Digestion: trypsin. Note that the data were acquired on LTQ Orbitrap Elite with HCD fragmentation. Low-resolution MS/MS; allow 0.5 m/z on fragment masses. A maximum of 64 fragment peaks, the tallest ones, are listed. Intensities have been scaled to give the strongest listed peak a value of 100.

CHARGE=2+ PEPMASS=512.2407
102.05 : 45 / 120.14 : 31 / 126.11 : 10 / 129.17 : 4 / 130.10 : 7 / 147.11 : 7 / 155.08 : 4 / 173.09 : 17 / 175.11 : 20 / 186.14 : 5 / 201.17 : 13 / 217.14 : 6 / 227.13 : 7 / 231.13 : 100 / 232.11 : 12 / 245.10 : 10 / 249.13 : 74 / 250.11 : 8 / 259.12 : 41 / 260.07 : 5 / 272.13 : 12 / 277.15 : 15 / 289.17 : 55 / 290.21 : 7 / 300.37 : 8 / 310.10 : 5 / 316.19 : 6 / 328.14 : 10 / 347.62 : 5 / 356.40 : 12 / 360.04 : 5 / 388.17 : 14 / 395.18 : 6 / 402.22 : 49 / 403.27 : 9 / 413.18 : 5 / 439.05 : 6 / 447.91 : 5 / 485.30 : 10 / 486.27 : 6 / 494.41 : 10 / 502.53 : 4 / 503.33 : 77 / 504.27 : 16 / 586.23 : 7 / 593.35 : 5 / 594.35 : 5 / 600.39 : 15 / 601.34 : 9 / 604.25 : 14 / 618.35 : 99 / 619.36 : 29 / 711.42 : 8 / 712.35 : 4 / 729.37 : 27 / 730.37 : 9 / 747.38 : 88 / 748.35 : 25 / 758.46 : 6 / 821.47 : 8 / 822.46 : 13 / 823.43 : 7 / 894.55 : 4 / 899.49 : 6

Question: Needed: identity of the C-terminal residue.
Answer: Arginine, symbol R.

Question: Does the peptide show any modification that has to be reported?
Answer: Nope.

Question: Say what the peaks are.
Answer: 175.11 y1; 289.17 y2; 402.22 y3; 618.35 y5; 747.38 y6; 894.55 y7; 447.91 y7++; 277.15 b2; 272.13 y2-NH3; 485.30 y4-H2O; 600.39 y5-H2O; 729.37 y6-H2O; 259.12 b2-H2O; 388.17 b3-H2O; 604.25 b5-H2O; 102.05 a1; 249.13 a2; 594.35 a5; 821.47 a7; 120.14 Imm-F; 403.27 y3 iso1; 619.36 y5 iso1; 748.35 y6 iso1

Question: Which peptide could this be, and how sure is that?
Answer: EFEDTLNR
Certainty: very strong, 99%

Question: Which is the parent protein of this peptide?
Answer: Glycogen synthase (glgA, B8I393, Ruminiclostridium cellulolyticum), residues 435 to 442.

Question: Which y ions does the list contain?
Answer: y1, y2, y3, y5, y6 and y7.